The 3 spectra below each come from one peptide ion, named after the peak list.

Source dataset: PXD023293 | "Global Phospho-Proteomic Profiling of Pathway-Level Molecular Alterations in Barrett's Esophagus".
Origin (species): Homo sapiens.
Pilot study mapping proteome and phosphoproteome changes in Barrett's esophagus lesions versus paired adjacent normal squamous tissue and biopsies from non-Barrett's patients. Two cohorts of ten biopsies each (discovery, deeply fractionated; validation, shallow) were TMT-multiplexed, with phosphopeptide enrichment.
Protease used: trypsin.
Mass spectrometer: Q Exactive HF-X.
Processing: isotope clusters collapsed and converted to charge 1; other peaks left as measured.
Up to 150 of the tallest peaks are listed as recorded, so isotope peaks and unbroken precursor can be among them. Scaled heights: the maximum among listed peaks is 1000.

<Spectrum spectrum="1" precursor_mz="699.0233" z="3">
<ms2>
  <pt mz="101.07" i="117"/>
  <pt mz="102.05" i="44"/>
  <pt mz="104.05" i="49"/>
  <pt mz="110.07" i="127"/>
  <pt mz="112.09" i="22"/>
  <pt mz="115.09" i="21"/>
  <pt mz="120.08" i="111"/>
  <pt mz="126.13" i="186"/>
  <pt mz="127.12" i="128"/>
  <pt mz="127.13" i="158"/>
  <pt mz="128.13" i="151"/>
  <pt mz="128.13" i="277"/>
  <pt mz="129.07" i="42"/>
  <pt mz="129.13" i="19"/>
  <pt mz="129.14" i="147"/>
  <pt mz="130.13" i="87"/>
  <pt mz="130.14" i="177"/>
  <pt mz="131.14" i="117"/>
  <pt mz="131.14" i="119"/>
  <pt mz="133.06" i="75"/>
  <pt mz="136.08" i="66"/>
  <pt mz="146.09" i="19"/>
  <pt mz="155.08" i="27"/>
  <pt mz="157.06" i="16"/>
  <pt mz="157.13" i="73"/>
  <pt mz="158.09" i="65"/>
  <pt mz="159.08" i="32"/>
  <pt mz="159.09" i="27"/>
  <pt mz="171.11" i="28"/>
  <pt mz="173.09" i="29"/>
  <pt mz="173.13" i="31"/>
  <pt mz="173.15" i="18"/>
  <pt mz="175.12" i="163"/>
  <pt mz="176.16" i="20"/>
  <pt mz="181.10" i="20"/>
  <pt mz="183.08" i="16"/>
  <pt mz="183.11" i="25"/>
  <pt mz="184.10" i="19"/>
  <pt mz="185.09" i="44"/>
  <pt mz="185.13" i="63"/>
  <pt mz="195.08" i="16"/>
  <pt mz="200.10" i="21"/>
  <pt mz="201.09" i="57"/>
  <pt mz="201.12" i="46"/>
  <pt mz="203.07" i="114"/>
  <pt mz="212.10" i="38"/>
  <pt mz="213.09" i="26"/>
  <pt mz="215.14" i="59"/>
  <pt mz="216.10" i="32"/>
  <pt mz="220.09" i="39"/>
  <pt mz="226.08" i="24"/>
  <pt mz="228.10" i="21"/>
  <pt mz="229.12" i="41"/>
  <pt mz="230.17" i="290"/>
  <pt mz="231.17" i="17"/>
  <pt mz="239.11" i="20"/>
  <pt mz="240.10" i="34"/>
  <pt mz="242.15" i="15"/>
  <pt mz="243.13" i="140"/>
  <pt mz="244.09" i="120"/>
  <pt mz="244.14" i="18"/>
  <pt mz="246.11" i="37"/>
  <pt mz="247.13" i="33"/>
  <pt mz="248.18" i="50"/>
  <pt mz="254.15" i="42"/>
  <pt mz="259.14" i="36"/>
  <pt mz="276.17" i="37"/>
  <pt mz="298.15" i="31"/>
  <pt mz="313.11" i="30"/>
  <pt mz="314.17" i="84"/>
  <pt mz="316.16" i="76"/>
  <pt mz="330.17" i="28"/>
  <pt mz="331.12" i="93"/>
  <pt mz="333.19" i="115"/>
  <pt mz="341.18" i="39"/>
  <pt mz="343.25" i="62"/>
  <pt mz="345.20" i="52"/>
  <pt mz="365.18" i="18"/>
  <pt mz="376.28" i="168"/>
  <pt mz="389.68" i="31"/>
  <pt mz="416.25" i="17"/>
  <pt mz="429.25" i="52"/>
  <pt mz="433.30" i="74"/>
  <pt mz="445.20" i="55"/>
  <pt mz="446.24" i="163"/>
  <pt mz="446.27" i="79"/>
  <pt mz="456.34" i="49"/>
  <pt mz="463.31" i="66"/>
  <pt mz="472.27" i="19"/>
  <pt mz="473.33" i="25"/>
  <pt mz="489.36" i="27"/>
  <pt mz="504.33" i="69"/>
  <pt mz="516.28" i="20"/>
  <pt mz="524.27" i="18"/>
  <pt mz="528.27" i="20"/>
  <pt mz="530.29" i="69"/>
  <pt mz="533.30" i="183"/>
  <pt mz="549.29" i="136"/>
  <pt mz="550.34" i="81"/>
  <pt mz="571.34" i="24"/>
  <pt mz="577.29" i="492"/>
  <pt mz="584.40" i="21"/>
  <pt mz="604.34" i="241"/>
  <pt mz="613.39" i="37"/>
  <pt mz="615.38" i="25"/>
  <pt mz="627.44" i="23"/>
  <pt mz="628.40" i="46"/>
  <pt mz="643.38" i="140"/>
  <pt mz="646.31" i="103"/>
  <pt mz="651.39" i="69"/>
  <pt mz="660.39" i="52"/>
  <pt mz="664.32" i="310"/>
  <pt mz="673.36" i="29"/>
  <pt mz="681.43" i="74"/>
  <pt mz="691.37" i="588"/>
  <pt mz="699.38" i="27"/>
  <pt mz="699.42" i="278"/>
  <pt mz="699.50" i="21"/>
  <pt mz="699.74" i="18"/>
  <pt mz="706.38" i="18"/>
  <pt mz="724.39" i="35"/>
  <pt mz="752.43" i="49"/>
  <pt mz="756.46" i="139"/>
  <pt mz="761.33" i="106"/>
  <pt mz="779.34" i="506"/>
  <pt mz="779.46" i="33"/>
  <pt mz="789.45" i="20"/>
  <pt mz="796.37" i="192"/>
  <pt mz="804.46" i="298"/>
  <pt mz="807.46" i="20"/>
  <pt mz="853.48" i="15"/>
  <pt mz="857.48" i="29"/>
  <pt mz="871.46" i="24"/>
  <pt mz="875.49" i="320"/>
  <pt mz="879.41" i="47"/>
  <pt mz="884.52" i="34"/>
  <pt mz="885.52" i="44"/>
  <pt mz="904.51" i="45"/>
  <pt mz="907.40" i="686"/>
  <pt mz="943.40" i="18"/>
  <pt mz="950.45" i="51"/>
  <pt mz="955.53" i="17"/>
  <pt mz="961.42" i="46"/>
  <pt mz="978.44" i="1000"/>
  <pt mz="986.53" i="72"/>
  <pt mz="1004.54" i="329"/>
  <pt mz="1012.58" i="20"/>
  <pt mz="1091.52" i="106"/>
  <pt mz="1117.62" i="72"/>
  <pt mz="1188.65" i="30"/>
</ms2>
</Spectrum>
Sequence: (tmt)-DTMSDQALEALSASLGTR
Match confidence: 0.99
Modifications: a TMT 6/10/11-plex tag on the N-terminus
Precursor error: +0.7 ppm
Explained intensity: 73%
Cleavages seen: 17 of 17
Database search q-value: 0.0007
Species: Homo sapiens
Assignments: b7 (978.44), b6 (907.40), y7 (691.37), b5 (779.34), b3 (577.29), y10 (1004.54), y9 (875.49), b4 (664.32), y8 (804.46), whole tag (230.17), reporter (128.13), y6 (604.34), reporter (126.13), y5 (533.30), reporter (130.14), b2 (446.24), y1 (175.12), reporter (127.13), reporter (128.13), reporter (129.14), internal LE (243.13), a3 (549.29), reporter (127.12), internal DQ (244.09), reporter (131.14), imm(Q) (101.07), reporter (131.14), y3 (333.19), internal SD (203.07), b5-H2O (761.33), b8 (1091.52), b4-H2O (646.31), internal SDQ (331.12), reporter (130.13), internal ALE (314.17), y4 (446.27), y3-NH3 (316.16), internal AL-CO (157.13), y10-H2O (986.53), y11 (1117.62), y1-NH3 (158.09), internal AL (185.13), internal LE-CO (215.14), internal EA (201.09), b1 (345.20), y4-NH3 (429.25), a7 (950.45), imm(M) (104.05), a6 (879.41), internal LS (201.12), b7-NH3 (961.42), imm(E) (102.05), y2 (276.17), internal SAS (246.11), y2-NH3 (259.14), internal DQ-CO (216.10), internal SA (159.08), internal LS-CO (173.13), internal SDQ-H2O (313.11), y12 (1188.65), y7-H2O (673.36), internal EA-CO (173.09), y9-H2O (857.48), internal LG (171.11), internal LS-H2O (183.11), imm(R-NH3) (112.09), internal QA (200.10), internal SAS-H2O (228.10), y5-NH3 (516.28), reporter (129.13), internal LE isotope (244.14), whole tag isotope (231.17), internal EA-H2O (183.08)

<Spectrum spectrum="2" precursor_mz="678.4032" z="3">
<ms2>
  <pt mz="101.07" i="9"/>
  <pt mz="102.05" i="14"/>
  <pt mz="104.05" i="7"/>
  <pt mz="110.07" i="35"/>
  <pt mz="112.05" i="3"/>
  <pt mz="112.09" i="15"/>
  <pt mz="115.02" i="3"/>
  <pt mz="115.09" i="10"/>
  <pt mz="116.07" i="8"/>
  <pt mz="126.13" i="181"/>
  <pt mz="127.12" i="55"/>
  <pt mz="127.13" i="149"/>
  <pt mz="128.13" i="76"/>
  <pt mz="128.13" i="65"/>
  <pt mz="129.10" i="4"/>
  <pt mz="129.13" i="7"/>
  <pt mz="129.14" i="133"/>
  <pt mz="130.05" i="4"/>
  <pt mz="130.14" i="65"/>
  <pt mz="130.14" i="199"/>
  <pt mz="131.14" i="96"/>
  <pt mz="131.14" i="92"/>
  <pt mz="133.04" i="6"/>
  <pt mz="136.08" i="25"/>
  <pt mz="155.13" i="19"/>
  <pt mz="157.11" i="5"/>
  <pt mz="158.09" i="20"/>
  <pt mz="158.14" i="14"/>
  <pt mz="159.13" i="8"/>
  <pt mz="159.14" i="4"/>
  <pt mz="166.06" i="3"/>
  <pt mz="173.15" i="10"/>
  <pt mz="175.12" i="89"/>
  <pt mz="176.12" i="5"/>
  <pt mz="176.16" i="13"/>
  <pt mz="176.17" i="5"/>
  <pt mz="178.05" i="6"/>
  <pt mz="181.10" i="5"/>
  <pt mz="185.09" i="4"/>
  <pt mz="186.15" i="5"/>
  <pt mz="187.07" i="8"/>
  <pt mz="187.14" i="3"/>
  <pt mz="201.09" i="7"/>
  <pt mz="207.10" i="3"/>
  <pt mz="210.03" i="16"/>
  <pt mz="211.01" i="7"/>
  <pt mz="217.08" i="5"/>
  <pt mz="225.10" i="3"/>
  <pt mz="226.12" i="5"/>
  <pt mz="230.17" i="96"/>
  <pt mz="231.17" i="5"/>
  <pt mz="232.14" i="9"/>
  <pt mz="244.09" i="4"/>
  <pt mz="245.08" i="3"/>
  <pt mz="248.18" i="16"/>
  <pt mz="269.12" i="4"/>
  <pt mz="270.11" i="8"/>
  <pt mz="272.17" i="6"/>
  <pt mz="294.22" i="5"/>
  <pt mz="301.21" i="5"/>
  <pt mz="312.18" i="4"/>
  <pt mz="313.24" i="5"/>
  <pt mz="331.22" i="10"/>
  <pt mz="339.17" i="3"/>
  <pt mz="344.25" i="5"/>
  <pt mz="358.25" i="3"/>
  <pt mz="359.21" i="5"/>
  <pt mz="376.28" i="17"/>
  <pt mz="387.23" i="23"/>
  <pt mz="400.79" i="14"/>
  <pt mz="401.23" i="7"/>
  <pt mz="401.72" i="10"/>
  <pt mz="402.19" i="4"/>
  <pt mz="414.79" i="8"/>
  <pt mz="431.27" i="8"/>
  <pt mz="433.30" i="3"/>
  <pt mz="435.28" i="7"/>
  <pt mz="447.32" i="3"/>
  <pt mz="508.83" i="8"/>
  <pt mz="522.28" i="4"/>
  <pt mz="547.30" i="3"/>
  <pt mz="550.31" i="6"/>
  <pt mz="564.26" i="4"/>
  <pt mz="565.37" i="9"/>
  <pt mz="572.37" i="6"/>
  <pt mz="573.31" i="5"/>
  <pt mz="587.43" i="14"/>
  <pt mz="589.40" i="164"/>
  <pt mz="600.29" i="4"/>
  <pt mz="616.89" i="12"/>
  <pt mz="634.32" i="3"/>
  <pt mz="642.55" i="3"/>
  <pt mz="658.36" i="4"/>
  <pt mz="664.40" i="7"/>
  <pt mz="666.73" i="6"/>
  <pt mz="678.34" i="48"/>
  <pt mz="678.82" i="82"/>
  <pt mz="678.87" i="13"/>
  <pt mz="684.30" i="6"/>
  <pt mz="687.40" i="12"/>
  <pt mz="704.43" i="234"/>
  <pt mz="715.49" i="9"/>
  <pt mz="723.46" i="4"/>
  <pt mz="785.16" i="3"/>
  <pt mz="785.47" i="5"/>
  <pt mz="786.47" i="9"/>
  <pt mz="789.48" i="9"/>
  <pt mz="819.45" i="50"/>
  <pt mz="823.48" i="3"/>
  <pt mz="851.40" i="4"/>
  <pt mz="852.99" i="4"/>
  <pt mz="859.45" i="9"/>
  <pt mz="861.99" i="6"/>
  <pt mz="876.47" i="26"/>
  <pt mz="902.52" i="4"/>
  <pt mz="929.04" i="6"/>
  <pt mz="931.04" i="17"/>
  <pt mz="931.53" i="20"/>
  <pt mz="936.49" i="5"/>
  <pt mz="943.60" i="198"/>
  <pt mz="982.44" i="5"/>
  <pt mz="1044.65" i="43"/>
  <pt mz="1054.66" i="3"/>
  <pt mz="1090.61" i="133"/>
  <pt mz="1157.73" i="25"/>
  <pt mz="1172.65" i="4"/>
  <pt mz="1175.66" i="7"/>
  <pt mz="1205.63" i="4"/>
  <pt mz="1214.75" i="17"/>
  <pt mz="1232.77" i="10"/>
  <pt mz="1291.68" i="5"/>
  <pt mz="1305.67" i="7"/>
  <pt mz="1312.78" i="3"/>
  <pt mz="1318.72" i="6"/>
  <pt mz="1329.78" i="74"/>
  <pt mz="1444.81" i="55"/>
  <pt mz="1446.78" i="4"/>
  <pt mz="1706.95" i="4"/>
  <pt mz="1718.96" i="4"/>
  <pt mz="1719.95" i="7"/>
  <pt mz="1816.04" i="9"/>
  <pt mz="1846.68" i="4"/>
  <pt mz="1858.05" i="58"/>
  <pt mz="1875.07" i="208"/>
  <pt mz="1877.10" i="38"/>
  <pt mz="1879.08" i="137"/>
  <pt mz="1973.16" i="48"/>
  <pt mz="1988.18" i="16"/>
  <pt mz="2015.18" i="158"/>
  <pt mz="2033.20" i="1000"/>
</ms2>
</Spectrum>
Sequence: (tmt)-K(tmt)QLDTLGNDK(tmt)GR as its M+1 isotope
Match confidence: 0.85
Other candidates: another sequence or form 0.15
Modifications: a TMT 6/10/11-plex tag on the N-terminus, a TMT 6/10/11-plex tag on K1 and a TMT 6/10/11-plex tag on K10
Explained intensity: 43%
Cleavages seen: 11 of 11
Assignments: y4 (704.43), reporter (130.14), b4 (943.60), reporter (126.13), y3 (589.40), reporter (127.13), reporter (129.14), reporter (131.14), whole tag (230.17), reporter (131.14), y1 (175.12), reporter (128.13), reporter (130.14), reporter (128.13), reporter (127.12), b5 (1044.65), b6 (1157.73), y1-NH3 (158.09), b7 (1214.75), imm(R-NH3) (112.09), b1 (587.43), y4-NH3 (687.40), b2 (715.49), y2 (232.14), imm(Q) (101.07), b3^2+ (414.79), y5-NH3^2+ (401.23), reporter (129.13), y3-NH3 (572.37), y1 isotope (176.12), y1-H2O (157.11), b1^2+ (294.22), whole tag isotope (231.17), b2^2+ (358.25)

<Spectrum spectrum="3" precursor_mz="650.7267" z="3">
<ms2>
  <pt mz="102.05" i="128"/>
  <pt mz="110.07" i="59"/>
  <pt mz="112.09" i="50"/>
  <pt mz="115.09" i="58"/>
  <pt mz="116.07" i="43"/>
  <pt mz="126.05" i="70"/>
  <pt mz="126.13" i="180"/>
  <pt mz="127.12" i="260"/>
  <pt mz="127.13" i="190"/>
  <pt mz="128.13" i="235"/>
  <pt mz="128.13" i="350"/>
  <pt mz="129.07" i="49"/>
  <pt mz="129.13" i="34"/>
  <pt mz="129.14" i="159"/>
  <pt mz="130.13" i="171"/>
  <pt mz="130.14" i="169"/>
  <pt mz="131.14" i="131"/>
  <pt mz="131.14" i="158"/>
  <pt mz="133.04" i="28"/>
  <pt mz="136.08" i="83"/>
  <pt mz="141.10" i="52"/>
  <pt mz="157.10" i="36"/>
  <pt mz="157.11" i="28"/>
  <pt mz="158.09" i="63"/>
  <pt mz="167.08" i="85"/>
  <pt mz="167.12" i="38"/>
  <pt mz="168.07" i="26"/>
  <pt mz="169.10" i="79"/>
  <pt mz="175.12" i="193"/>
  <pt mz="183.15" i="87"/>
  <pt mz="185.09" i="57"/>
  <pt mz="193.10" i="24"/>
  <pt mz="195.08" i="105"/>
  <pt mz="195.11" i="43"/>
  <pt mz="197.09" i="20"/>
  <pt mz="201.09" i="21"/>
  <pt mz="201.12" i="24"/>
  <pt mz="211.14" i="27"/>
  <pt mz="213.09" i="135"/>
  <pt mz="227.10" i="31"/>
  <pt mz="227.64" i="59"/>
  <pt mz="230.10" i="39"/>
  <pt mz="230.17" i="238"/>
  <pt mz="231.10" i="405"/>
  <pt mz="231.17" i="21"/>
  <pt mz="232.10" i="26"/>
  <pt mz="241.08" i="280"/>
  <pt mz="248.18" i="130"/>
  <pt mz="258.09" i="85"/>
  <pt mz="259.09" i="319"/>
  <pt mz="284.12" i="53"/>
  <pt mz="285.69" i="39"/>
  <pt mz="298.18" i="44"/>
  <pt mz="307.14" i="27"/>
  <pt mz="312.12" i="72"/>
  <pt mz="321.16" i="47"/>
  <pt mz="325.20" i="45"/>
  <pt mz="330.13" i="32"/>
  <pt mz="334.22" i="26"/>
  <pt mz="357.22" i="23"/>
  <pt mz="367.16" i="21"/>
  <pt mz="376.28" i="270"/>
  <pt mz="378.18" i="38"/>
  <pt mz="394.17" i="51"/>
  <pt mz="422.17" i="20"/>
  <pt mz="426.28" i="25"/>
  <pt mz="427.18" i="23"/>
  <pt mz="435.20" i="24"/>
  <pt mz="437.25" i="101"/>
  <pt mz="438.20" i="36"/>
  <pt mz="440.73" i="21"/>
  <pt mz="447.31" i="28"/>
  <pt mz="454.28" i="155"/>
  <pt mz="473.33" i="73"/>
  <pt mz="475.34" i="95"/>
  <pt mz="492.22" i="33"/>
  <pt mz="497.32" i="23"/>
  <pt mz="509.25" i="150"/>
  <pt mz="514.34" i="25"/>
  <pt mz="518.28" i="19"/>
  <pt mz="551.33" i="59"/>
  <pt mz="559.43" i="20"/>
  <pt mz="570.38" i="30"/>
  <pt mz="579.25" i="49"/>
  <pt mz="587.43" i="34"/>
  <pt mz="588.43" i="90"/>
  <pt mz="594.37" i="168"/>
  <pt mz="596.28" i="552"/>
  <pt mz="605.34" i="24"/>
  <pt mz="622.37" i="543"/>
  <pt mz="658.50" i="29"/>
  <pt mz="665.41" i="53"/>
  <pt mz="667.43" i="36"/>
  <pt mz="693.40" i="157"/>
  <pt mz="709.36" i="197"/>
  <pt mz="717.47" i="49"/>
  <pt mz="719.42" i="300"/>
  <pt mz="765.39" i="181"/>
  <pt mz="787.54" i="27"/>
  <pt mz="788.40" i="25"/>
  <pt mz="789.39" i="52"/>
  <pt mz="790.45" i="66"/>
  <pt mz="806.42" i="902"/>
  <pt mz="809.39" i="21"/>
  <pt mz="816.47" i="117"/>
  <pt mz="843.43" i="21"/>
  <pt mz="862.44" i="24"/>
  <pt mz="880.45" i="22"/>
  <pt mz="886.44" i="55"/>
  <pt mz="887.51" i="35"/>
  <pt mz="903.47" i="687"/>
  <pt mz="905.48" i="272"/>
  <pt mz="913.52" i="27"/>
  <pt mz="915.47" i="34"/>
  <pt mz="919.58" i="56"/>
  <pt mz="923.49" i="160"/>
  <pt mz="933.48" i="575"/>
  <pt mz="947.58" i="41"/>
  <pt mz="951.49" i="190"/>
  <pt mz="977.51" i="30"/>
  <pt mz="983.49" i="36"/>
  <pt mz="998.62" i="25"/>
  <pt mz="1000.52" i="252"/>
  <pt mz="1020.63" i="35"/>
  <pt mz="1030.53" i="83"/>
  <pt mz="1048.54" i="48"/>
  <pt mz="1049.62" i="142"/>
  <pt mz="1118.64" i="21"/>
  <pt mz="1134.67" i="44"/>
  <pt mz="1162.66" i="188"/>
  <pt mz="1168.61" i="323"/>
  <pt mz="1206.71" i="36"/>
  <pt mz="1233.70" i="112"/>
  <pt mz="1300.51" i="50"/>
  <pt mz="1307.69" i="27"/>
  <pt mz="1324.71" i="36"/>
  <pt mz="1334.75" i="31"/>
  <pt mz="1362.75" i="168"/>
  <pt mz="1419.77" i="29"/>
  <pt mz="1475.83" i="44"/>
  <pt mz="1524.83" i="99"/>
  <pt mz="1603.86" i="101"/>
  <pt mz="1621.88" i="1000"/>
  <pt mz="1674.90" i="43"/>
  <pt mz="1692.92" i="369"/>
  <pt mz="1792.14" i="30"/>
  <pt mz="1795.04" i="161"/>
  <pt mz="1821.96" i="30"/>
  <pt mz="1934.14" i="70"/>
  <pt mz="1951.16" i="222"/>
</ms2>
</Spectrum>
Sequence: (tmt)-K(tmt)VTC(cam)TNAELVK(tmt)
Match confidence: 0.90
Modifications: a TMT 6/10/11-plex tag on the N-terminus, a TMT 6/10/11-plex tag on K1, carbamidomethylation on C4 and a TMT 6/10/11-plex tag on K11
Precursor error: -0.3 ppm
Explained intensity: 22%
Cleavages seen: 8 of 10
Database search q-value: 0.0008
Species: Homo sapiens
Assignments: reporter (128.13), y1 (376.28), reporter (127.12), whole tag (230.17), reporter (128.13), reporter (127.13), b6 (1162.66), reporter (126.13), reporter (130.13), reporter (130.14), b8 (1362.75), reporter (129.14), reporter (131.14), reporter (131.14), imm(E) (102.05), b7 (1233.70), y2 (475.34), y3 (588.43), a4 (919.58), y4 (717.47), b9 (1475.83), a6 (1134.67), b4 (947.58), b1 (587.43), reporter (129.13), a8 (1334.75), a2 (658.50), imm(C(cam)) (133.04), b3 (787.54), whole tag isotope (231.17), a1 (559.43)